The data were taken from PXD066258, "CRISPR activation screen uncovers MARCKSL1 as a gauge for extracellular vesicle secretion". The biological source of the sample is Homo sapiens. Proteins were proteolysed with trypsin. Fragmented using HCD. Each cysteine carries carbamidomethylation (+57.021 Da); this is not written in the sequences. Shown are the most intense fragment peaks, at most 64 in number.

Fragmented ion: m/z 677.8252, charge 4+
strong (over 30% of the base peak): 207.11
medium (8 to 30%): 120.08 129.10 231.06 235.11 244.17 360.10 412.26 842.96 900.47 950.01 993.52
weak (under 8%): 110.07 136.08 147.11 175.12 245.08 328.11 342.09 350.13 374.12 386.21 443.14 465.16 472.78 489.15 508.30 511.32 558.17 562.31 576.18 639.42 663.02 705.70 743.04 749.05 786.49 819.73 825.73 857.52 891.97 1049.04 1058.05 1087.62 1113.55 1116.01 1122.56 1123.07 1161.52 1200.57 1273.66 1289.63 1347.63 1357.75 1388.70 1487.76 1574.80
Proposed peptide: SFDDEESVDGNRPSSAASAFKVPAPK, 99%
Modifications: none
Chemical formula: C116H178N32O43
Calculated mass: 2707.2726 Da
Error: -0.3 ppm
Share of listed intensity explained: 85%
Bond coverage: 18 of 25
Residues whose order the peaks leave open: S1-F2, G10-R12, P13-A16, P23-A24
Ions assigned: 120.08 -> immonium F; 129.10 -> y1-H2O+; 147.11 -> y1+; 207.11 -> a2+; 231.06 -> int. DD; 235.11 -> b2+; 244.17 -> y2+; 245.08 -> int. DE; 342.09 -> int. DDE-H2O; 350.13 -> b3+; 360.10 -> int. DDE; 374.12 -> int. DEE; 412.26 -> y4+; 465.16 -> b4+; 472.78 -> y9++; 489.15 -> int. DDEE; 508.30 -> y10++; 511.32 -> y5+; 562.31 -> y17+++; 639.42 -> y6+; 705.70 -> y21+++; 786.49 -> y7+; 842.96 -> y17++; 857.52 -> y8+; 891.97 -> y18-NH3++; 900.47 -> y18++; 950.01 -> y19++; 993.52 -> y20++; 1049.04 -> y21-H2O++; 1058.05 -> y21++; 1113.55 -> y22-H2O++; 1122.56 -> y22++; 1123.07 -> y22++ isotope; 1357.75 -> y14+